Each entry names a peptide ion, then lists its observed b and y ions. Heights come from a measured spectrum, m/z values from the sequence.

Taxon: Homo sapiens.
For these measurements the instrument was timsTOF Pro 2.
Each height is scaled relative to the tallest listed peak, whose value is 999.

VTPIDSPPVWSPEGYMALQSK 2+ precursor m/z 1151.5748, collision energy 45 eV
m=298.176;h=461 = b3
m=362.203;h=941 = y3
m=411.260;h=999 = b4
m=475.287;h=903 = y4
m=526.287;h=192 = b5
m=546.325;h=864 = y5
m=613.319;h=461 = b6
m=677.365;h=461 = y6
m=897.450;h=192 = y8
m=906.493;h=538 = b9
m=1092.572;h=192 = b10
m=1123.545;h=423 = y10
m=1210.577;h=577 = y11
m=1396.657;h=250 = y12
m=1405.700;h=403 = b13

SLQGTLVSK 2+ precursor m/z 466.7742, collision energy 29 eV
m=234.145;h=197 = y2
m=333.213;h=467 = y3
m=446.297;h=180 = y4
m=547.345;h=385 = y5
m=604.366;h=999 = y6
m=732.425;h=811 = y7

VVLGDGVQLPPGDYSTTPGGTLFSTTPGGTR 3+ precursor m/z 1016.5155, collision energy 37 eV
m=312.228;h=228 = b3
m=333.188;h=360 = y3
m=369.250;h=183 = b4
m=388.698;h=322 = y8²⁺
m=487.262;h=303 = y5
m=588.310;h=253 = y6
m=597.809;h=253 = y12²⁺
m=640.366;h=278 = b7
m=674.846;h=721 = y14²⁺
m=689.358;h=443 = y7
m=725.370;h=158 = y15²⁺
m=768.425;h=329 = b8
m=775.894;h=266 = y16²⁺
m=776.390;h=417 = y8
m=819.410;h=272 = y17²⁺
m=881.509;h=999 = b9
m=900.942;h=291 = y18²⁺
m=923.458;h=190 = y9
m=978.562;h=70 = b10
m=1035.492;h=310 = y21²⁺
m=1036.542;h=272 = y10
m=1084.019;h=424 = y22²⁺
m=1137.590;h=215 = y11
m=1140.561;h=253 = y23²⁺
m=1251.633;h=360 = y13
m=1254.124;h=145 = y25²⁺
m=1449.733;h=278 = y15